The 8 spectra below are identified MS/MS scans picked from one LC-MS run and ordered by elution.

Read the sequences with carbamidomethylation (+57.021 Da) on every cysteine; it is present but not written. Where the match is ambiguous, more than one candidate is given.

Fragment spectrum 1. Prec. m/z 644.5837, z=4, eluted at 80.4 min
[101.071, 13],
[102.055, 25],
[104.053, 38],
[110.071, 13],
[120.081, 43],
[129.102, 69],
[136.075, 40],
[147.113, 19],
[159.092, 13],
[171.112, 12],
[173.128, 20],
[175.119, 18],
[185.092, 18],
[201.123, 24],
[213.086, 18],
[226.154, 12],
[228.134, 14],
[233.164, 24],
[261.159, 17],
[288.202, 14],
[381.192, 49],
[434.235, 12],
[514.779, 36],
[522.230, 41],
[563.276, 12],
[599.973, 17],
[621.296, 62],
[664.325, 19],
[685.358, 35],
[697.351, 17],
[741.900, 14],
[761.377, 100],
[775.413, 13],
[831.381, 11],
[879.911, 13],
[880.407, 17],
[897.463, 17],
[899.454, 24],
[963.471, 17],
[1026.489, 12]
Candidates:
  KPDAKPENFITQIETTPTETASR selected as M+1 - probable
Elemental formula: C111H180N30O40
Calculated mass: 2573.2973 Da
Identified fragments:
[101.071, 13] <Q immonium>,
[102.055, 25] <E immonium>,
[104.053, 38] <n/a>,
[110.071, 13] <n/a>,
[120.081, 43] <F immonium>,
[129.102, 69] <n/a>,
[136.075, 40] <n/a>,
[147.113, 19] <n/a>,
[159.092, 13] <n/a>,
[171.112, 12] <n/a>,
[173.128, 20] <n/a>,
[175.119, 18] <y1>,
[185.092, 18] <n/a>,
[201.123, 24] <n/a>,
[213.086, 18] <n/a>,
[226.154, 12] <b2>,
[228.134, 14] <n/a>,
[233.164, 24] <n/a>,
[261.159, 17] <n/a>,
[288.202, 14] <n/a>,
[381.192, 49] <y7(2+)>,
[434.235, 12] <y4>,
[514.779, 36] <n/a>,
[522.230, 41] <n/a>,
[563.276, 12] <y5>,
[599.973, 17] <n/a>,
[621.296, 62] <n/a>,
[664.325, 19] <y6>,
[685.358, 35] <b12(2+)>,
[697.351, 17] <n/a>,
[741.900, 14] <b13(2+)>,
[761.377, 100] <y7>,
[775.413, 13] <n/a>,
[831.381, 11] <n/a>,
[879.911, 13] <n/a>,
[880.407, 17] <n/a>,
[897.463, 17] <n/a>,
[899.454, 24] <n/a>,
[963.471, 17] <y9>,
[1026.489, 12] <n/a>

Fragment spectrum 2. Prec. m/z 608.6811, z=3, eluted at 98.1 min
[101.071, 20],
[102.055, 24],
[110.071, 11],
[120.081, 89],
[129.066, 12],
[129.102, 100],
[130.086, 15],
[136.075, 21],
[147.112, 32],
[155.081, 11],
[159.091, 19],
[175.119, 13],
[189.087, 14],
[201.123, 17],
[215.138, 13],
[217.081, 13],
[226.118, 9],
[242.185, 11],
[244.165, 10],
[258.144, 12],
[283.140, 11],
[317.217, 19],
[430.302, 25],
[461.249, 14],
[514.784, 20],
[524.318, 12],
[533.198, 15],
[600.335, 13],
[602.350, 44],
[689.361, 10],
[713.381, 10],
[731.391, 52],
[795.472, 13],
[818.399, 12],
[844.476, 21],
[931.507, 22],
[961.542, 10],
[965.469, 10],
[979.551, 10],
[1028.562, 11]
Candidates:
  LKGPQITGPSLEGDLGLK selected as M+1 - probable
Elemental formula: C81H139N21O26
Calculated mass: 1822.0200 Da
Identified fragments:
[101.071, 20] <Q immonium>,
[102.055, 24] <E immonium>,
[110.071, 11] <n/a>,
[120.081, 89] <n/a>,
[129.066, 12] <n/a>,
[129.102, 100] <y1-H2O>,
[130.086, 15] <y1-NH3>,
[136.075, 21] <n/a>,
[147.112, 32] <y1>,
[155.081, 11] <n/a>,
[159.091, 19] <n/a>,
[175.119, 13] <n/a>,
[189.087, 14] <n/a>,
[201.123, 17] <n/a>,
[215.138, 13] <n/a>,
[217.081, 13] <n/a>,
[226.118, 9] <n/a>,
[242.185, 11] <b2>,
[244.165, 10] <n/a>,
[258.144, 12] <n/a>,
[283.140, 11] <GPQ internal>,
[317.217, 19] <y3>,
[430.302, 25] <y4>,
[461.249, 14] <n/a>,
[514.784, 20] <y10(2+)>,
[524.318, 12] <b5>,
[533.198, 15] <n/a>,
[600.335, 13] <n/a>,
[602.350, 44] <y6>,
[689.361, 10] <n/a>,
[713.381, 10] <y7-H2O>,
[731.391, 52] <y7>,
[795.472, 13] <b8>,
[818.399, 12] <n/a>,
[844.476, 21] <y8>,
[931.507, 22] <y9>,
[961.542, 10] <b10-H2O>,
[965.469, 10] <n/a>,
[979.551, 10] <b10>,
[1028.562, 11] <y10>

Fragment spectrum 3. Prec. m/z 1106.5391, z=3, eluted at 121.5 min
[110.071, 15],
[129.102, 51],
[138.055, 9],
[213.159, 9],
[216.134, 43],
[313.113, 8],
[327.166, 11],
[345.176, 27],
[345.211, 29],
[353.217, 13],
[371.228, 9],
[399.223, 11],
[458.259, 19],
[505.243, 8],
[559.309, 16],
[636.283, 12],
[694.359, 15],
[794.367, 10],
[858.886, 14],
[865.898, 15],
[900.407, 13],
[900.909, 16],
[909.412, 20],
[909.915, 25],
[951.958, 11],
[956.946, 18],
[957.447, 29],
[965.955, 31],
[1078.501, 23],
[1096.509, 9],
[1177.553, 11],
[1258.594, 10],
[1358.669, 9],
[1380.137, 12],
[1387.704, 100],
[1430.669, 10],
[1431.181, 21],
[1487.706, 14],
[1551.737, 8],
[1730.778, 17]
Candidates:
  SKEITSDTMEQSIHETIPLVSQNIMCPTK - probable
Elemental formula: C139H233N37O50S3
Calculated mass: 3316.5989 Da
Precursor mass error: -1.0 ppm
Identified fragments:
[110.071, 15] <H immonium>,
[129.102, 51] <y1-H2O>,
[138.055, 9] <n/a>,
[213.159, 9] <LV internal>,
[216.134, 43] <b2>,
[313.113, 8] <n/a>,
[327.166, 11] <b3-H2O>,
[345.176, 27] <b3>,
[345.211, 29] <y3>,
[353.217, 13] <KEI-H2O internal>,
[371.228, 9] <KEI internal>,
[399.223, 11] <n/a>,
[458.259, 19] <b4>,
[505.243, 8] <y4>,
[559.309, 16] <b5>,
[636.283, 12] <y5>,
[694.359, 15] <y12(2+)>,
[794.367, 10] <b14(2+)>,
[858.886, 14] <b15(2+)>,
[865.898, 15] <n/a>,
[900.407, 13] <b16-H2O(2+)>,
[900.909, 16] <b16-H2O(2+)+i>,
[909.412, 20] <b16(2+)>,
[909.915, 25] <b16(2+)+i>,
[951.958, 11] <n/a>,
[956.946, 18] <b17-H2O(2+)>,
[957.447, 29] <b17-NH3(2+)>,
[965.955, 31] <b17(2+)>,
[1078.501, 23] <y9>,
[1096.509, 9] <n/a>,
[1177.553, 11] <n/a>,
[1258.594, 10] <n/a>,
[1358.669, 9] <n/a>,
[1380.137, 12] <n/a>,
[1387.704, 100] <y12>,
[1430.669, 10] <y25(2+)>,
[1431.181, 21] <y25(2+)+i>,
[1487.706, 14] <n/a>,
[1551.737, 8] <y27(2+)>,
[1730.778, 17] <n/a>

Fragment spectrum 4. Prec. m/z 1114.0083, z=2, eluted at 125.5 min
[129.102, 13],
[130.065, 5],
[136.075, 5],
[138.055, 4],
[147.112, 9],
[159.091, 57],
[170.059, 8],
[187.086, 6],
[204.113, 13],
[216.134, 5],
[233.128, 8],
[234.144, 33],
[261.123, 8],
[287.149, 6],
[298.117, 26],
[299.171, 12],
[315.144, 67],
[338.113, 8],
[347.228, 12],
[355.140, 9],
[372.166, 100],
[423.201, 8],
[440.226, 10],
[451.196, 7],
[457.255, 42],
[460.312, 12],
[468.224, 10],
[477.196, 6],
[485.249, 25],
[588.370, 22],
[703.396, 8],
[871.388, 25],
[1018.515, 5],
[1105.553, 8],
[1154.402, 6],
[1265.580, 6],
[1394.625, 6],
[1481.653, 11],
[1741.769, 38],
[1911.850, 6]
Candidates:
  WQGLPYSECSWEDGALISK selected as M+1 - probable
Elemental formula: C100H144N24O32S
Calculated mass: 2225.0099 Da
Identified fragments:
[129.102, 13] <y1-H2O>,
[130.065, 5] <n/a>,
[136.075, 5] <Y immonium>,
[138.055, 4] <n/a>,
[147.112, 9] <y1>,
[159.091, 57] <W immonium>,
[170.059, 8] <n/a>,
[187.086, 6] <n/a>,
[204.113, 13] <n/a>,
[216.134, 5] <y2-H2O>,
[233.128, 8] <PY-CO internal>,
[234.144, 33] <y2>,
[261.123, 8] <PY internal>,
[287.149, 6] <a2>,
[298.117, 26] <b2-NH3>,
[299.171, 12] <QGL internal>,
[315.144, 67] <b2>,
[338.113, 8] <n/a>,
[347.228, 12] <y3>,
[355.140, 9] <b3-NH3>,
[372.166, 100] <b3>,
[423.201, 8] <n/a>,
[440.226, 10] <n/a>,
[451.196, 7] <n/a>,
[457.255, 42] <a4>,
[460.312, 12] <y4>,
[468.224, 10] <b4-NH3>,
[477.196, 6] <PYSE internal>,
[485.249, 25] <b4>,
[588.370, 22] <y6>,
[703.396, 8] <y7>,
[871.388, 25] <y15(2+)>,
[1018.515, 5] <y9>,
[1105.553, 8] <y10>,
[1154.402, 6] <n/a>,
[1265.580, 6] <y11>,
[1394.625, 6] <y12>,
[1481.653, 11] <y13>,
[1741.769, 38] <y15>,
[1911.850, 6] <n/a>

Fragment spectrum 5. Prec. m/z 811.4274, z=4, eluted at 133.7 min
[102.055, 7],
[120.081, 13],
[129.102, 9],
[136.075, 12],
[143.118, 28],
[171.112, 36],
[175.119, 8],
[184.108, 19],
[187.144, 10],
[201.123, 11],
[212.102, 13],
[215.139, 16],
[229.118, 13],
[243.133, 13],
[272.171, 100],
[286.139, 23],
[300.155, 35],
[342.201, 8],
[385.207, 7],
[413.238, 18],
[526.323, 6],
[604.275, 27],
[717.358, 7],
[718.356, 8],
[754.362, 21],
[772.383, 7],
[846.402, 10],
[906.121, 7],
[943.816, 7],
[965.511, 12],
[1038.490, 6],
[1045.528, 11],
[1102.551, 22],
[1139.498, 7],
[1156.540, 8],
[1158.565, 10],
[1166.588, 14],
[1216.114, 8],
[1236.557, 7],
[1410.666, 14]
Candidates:
  AVELLGDIVQNCSLEDSQIEKERDVILR selected as M+1 - probable
Elemental formula: C137H233N39O49S
Calculated mass: 3240.6660 Da
Identified fragments:
[102.055, 7] <E immonium>,
[120.081, 13] <n/a>,
[129.102, 9] <n/a>,
[136.075, 12] <n/a>,
[143.118, 28] <a2>,
[171.112, 36] <b2>,
[175.119, 8] <y1>,
[184.108, 19] <n/a>,
[187.144, 10] <n/a>,
[201.123, 11] <n/a>,
[212.102, 13] <n/a>,
[215.139, 16] <n/a>,
[229.118, 13] <n/a>,
[243.133, 13] <n/a>,
[272.171, 100] <n/a>,
[286.139, 23] <LGD internal>,
[300.155, 35] <b3>,
[342.201, 8] <VEL internal>,
[385.207, 7] <GDIV internal>,
[413.238, 18] <b4>,
[526.323, 6] <b5>,
[604.275, 27] <n/a>,
[717.358, 7] <n/a>,
[718.356, 8] <n/a>,
[754.362, 21] <n/a>,
[772.383, 7] <n/a>,
[846.402, 10] <n/a>,
[906.121, 7] <y23(3+)>,
[943.816, 7] <y24(3+)>,
[965.511, 12] <y16(2+)>,
[1038.490, 6] <n/a>,
[1045.528, 11] <y17(2+)>,
[1102.551, 22] <y18(2+)>,
[1139.498, 7] <n/a>,
[1156.540, 8] <n/a>,
[1158.565, 10] <n/a>,
[1166.588, 14] <y19(2+)>,
[1216.114, 8] <y20(2+)>,
[1236.557, 7] <n/a>,
[1410.666, 14] <n/a>

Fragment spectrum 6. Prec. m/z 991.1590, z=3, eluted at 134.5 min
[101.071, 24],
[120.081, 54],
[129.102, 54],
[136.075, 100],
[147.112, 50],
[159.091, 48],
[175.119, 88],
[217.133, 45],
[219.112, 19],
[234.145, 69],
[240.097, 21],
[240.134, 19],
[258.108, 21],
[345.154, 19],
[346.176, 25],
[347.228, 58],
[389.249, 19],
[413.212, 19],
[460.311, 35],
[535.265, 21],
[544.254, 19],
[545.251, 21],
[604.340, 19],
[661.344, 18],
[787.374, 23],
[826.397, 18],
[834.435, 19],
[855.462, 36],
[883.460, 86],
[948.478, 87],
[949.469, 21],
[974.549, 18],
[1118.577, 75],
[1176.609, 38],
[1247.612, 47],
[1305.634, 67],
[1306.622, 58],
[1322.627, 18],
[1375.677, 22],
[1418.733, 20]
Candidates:
  INNAMIFSSYVVEQQEGLNTESQTLR - probable
Elemental formula: C127H203N35O45S
Calculated mass: 2970.4393 Da
Precursor mass error: +5.3 ppm
Identified fragments:
[101.071, 24] <Q immonium>,
[120.081, 54] <F immonium>,
[129.102, 54] <n/a>,
[136.075, 100] <Y immonium>,
[147.112, 50] <n/a>,
[159.091, 48] <n/a>,
[175.119, 88] <y1>,
[217.133, 45] <n/a>,
[219.112, 19] <n/a>,
[234.145, 69] <n/a>,
[240.097, 21] <EQ-H2O internal>,
[240.134, 19] <n/a>,
[258.108, 21] <EQ internal>,
[345.154, 19] <n/a>,
[346.176, 25] <n/a>,
[347.228, 58] <n/a>,
[389.249, 19] <y3>,
[413.212, 19] <b4>,
[460.311, 35] <n/a>,
[535.265, 21] <n/a>,
[544.254, 19] <b5>,
[545.251, 21] <n/a>,
[604.340, 19] <y5>,
[661.344, 18] <n/a>,
[787.374, 23] <b7-NH3>,
[826.397, 18] <n/a>,
[834.435, 19] <y7>,
[855.462, 36] <n/a>,
[883.460, 86] <n/a>,
[948.478, 87] <y8>,
[949.469, 21] <n/a>,
[974.549, 18] <n/a>,
[1118.577, 75] <y10>,
[1176.609, 38] <n/a>,
[1247.612, 47] <y11>,
[1305.634, 67] <n/a>,
[1306.622, 58] <y23-H2O(2+)>,
[1322.627, 18] <n/a>,
[1375.677, 22] <y12>,
[1418.733, 20] <n/a>

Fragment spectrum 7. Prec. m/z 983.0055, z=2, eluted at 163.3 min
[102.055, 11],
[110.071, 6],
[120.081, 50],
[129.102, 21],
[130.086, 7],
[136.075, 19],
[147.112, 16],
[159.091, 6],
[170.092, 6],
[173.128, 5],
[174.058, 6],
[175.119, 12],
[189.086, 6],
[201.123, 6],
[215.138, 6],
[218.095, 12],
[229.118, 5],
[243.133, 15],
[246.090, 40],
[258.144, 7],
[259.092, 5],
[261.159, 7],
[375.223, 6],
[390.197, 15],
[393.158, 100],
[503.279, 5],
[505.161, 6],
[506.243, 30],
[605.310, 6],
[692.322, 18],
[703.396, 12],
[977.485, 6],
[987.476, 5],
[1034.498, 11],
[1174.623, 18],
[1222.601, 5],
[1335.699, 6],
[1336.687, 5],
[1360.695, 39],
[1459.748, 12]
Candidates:
  NMFLVGEGDSVITQVLN(deam)K - probable
Elemental formula: C86H141N21O29S
Calculated mass: 1963.9925 Da
Precursor mass error: +2.0 ppm
Identified fragments:
[102.055, 11] <E immonium>,
[110.071, 6] <n/a>,
[120.081, 50] <F immonium>,
[129.102, 21] <y1-H2O>,
[130.086, 7] <y1-NH3>,
[136.075, 19] <n/a>,
[147.112, 16] <y1>,
[159.091, 6] <n/a>,
[170.092, 6] <n/a>,
[173.128, 5] <n/a>,
[174.058, 6] <n/a>,
[175.119, 12] <n/a>,
[189.086, 6] <n/a>,
[201.123, 6] <LN(deam)-CO internal>,
[215.138, 6] <IT internal>,
[218.095, 12] <a2>,
[229.118, 5] <LN(deam) internal>,
[243.133, 15] <n/a>,
[246.090, 40] <b2>,
[258.144, 7] <n/a>,
[259.092, 5] <n/a>,
[261.159, 7] <FL internal>,
[375.223, 6] <y3>,
[390.197, 15] <n/a>,
[393.158, 100] <b3>,
[503.279, 5] <n/a>,
[505.161, 6] <n/a>,
[506.243, 30] <b4>,
[605.310, 6] <b5>,
[692.322, 18] <n/a>,
[703.396, 12] <y6>,
[977.485, 6] <n/a>,
[987.476, 5] <n/a>,
[1034.498, 11] <n/a>,
[1174.623, 18] <y11>,
[1222.601, 5] <n/a>,
[1335.699, 6] <n/a>,
[1336.687, 5] <n/a>,
[1360.695, 39] <y13>,
[1459.748, 12] <y14>

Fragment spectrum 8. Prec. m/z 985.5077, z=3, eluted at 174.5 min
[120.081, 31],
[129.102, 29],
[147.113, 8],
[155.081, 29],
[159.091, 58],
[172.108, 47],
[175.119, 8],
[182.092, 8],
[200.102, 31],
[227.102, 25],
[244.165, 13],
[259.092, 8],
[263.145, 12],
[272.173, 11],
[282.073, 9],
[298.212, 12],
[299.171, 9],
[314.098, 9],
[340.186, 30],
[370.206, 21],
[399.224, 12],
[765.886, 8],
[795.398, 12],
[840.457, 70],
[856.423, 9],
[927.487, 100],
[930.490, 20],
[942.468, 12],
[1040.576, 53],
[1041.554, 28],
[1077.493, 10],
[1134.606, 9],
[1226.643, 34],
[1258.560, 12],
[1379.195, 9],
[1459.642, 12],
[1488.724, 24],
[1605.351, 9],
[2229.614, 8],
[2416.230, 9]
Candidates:
  QAPGNEDELHLAPELLWLSPLTEGAPR selected as M+1 - probable
Elemental formula: C132H205N35O42
Calculated mass: 2952.4981 Da
Identified fragments:
[120.081, 31] <n/a>,
[129.102, 29] <n/a>,
[147.113, 8] <n/a>,
[155.081, 29] <PG internal>,
[159.091, 58] <W immonium>,
[172.108, 47] <y3(2+)>,
[175.119, 8] <y1>,
[182.092, 8] <b2-H2O>,
[200.102, 31] <b2>,
[227.102, 25] <PE internal>,
[244.165, 13] <n/a>,
[259.092, 8] <n/a>,
[263.145, 12] <n/a>,
[272.173, 11] <y2>,
[282.073, 9] <n/a>,
[298.212, 12] <n/a>,
[299.171, 9] <n/a>,
[314.098, 9] <n/a>,
[340.186, 30] <PEL internal>,
[370.206, 21] <n/a>,
[399.224, 12] <SPLT internal>,
[765.886, 8] <n/a>,
[795.398, 12] <n/a>,
[840.457, 70] <y8>,
[856.423, 9] <n/a>,
[927.487, 100] <y9>,
[930.490, 20] <n/a>,
[942.468, 12] <n/a>,
[1040.576, 53] <y10>,
[1041.554, 28] <n/a>,
[1077.493, 10] <n/a>,
[1134.606, 9] <n/a>,
[1226.643, 34] <y11>,
[1258.560, 12] <b12-NH3>,
[1379.195, 9] <n/a>,
[1459.642, 12] <n/a>,
[1488.724, 24] <n/a>,
[1605.351, 9] <n/a>,
[2229.614, 8] <n/a>,
[2416.230, 9] <n/a>

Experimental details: Taxon: Homo sapiens. The proteins were cleaved with trypsin. Fragmentation: HCD.